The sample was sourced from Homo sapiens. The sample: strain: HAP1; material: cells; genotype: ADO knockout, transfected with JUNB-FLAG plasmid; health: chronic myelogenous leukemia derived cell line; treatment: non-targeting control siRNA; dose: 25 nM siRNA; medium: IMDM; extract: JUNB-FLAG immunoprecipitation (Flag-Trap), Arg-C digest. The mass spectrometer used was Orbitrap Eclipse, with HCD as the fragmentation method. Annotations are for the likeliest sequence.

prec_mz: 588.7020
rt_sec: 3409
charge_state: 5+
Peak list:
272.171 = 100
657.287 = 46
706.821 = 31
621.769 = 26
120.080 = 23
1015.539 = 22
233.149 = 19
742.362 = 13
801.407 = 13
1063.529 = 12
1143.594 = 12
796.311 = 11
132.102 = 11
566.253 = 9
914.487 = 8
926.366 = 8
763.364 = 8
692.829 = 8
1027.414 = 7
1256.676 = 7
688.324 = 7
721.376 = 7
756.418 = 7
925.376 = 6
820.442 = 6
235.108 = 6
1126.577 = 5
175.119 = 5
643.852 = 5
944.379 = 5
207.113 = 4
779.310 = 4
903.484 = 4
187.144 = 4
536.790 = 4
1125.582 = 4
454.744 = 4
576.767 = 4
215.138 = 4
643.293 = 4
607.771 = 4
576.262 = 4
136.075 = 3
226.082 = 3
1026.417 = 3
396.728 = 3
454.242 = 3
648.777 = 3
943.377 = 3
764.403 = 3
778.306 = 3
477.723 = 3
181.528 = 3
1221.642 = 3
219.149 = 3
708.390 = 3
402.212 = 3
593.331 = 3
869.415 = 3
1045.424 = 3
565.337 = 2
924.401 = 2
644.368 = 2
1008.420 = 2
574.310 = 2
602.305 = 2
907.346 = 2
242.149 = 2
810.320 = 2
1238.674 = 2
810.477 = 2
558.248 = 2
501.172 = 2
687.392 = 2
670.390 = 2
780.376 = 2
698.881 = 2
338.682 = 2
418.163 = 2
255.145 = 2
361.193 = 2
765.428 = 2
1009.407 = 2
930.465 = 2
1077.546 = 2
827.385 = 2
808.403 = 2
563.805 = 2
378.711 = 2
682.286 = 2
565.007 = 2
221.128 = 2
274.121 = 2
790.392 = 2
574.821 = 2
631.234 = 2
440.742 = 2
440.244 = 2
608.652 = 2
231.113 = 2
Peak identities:
175.119,y(1) +R
272.171,y(2) +P
536.790,y(9)^2
593.331,y(10)^2 +L
643.852,y(11)^2 +T
742.362,b(6)
477.723,b(8)^2 +PD
621.769,b(10)^2 +C(+57.02)Q
657.287,b(11)^2 +A
706.821,b(12)^2 +V
763.364,b(13)^2 +L
827.385,b(14)^2 +Q
255.145,y(2)-NH3
698.881,y(12)-H2O^2
648.777,b(11)-NH3^2
187.144,internal-TL-CO
215.138,internal-TL
242.149,internal-LQ
501.172,internal-PDC(+57.02)Q
136.075,imm(Y)
Ranking:
#1 SYRPTHPDC(+57.02)QAVLQTLLSRTDLDPR | 0.90
PTMs: carbamidomethylation on C9; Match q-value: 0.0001; Protein match: Trinucleotide repeat-containing gene 6B protein (TNRC6B, Q9UPQ9); Neutral mass: 2938.474 Da